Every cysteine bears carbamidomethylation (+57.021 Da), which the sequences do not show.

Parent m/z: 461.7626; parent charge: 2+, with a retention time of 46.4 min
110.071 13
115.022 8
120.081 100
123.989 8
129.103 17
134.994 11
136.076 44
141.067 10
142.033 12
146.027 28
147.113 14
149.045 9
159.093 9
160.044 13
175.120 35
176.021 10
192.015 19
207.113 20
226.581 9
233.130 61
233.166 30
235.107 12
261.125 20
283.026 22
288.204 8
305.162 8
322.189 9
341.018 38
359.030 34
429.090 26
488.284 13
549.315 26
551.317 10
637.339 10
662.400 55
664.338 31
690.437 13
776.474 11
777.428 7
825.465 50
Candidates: {"PYLNLFR": "fairly high"}
PTMs: none
Formula: C45H67N11O10
Error: +3.7 ppm
Intensity explained: 46%
Bond coverage: 5 of 6
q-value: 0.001
Measured neutral mass: 921.511 Da
Specificity: one end was not made by the enzyme
Residues whose order the peaks leave open: N4-L5
Labelled peaks: 175.120 -> y1+, 322.189 -> y2+, 549.315 -> y4+, 662.400 -> y5+, 825.465 -> y6+, 261.125 -> b2+, 305.162 -> y2-NH3+, 233.130 -> a2+, 120.081 -> immonium F, 136.076 -> immonium Y

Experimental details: Species: Arabidopsis thaliana. Experimental condition: strain: Col-0; genotype: wild type; treatment: 15N metabolic labelling. For digestion, trypsin was used. Which instrument and fragmentation? Orbitrap Exploris 240 and HCD.